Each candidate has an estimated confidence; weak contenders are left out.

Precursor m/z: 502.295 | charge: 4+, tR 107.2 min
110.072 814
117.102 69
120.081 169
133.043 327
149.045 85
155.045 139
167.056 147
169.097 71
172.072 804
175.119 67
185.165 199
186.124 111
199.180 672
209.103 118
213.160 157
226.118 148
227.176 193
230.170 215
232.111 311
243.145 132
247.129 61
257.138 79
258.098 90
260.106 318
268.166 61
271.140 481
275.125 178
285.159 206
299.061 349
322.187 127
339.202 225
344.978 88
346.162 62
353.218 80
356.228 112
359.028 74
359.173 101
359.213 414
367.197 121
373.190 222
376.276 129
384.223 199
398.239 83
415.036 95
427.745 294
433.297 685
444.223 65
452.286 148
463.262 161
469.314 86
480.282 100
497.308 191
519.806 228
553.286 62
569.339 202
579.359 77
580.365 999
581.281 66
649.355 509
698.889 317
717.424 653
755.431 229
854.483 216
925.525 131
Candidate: LLGNVLVC(+57.02)VLAHHFGK(+229.16)
Certainty: 99%
Lower-ranked matches: none
PTMs: carbamidomethylation on C8 and a TMT 6/10/11-plex tag on K16
Formula: C90[13C]4H153N24[15N]O21S
Calculated monoisotopic mass: 2005.1498 Da
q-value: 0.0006
Order not shown by the fragments: G3-N4
Annotated peaks: y(1) (376.276) | y(2) (433.297) | y(3) (580.365) | y(4) (717.424) | y(4)(2+) (359.213) | y(5) (854.483) | y(5)(2+) (427.745) | y(6) (925.525) | y(6)(2+) (463.262) | y(7)(2+) (519.806) | y(8)(2+) (569.339) | y(9)(2+) (649.355) | y(10)(2+) (698.889) | y(11)(2+) (755.431) | b(2) (227.176) | b(4) (398.239) | b(5) (497.308) | b(5)-17 (480.282) | a(2) (199.180) | a(5) (469.314) | int GN (172.072) | int VL-28 (185.165) | int AH (209.103) | int VL (213.160) | int VC(+57.02)-28 (232.111) | int HH-28 (247.129) | int VC(+57.02) (260.106) | int GNV (271.140) | int HH (275.125) | int LAH (322.187) | int AHH (346.162) | int VC(+57.02)V (359.173) | int LVC(+57.02) (373.190) | int LGNV (384.223) | immonium H (110.072) | immonium F (120.081) | immonium C(cam) (133.043) | tag ion (230.170)

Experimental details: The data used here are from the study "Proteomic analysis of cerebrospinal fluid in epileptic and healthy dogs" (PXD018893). Derived from Canis lupus familiaris. Cerebrospinal fluid proteomes of healthy dogs, dogs with idiopathic epilepsy with or without antiepileptic medication, and dogs with seizures due to structural brain abnormalities were compared. Individual samples were TMT-labelled and multiplexed with a pooled internal standard. Sample details: material: cerebrospinal fluid. Enzyme: trypsin. The instrument was Q Exactive Plus.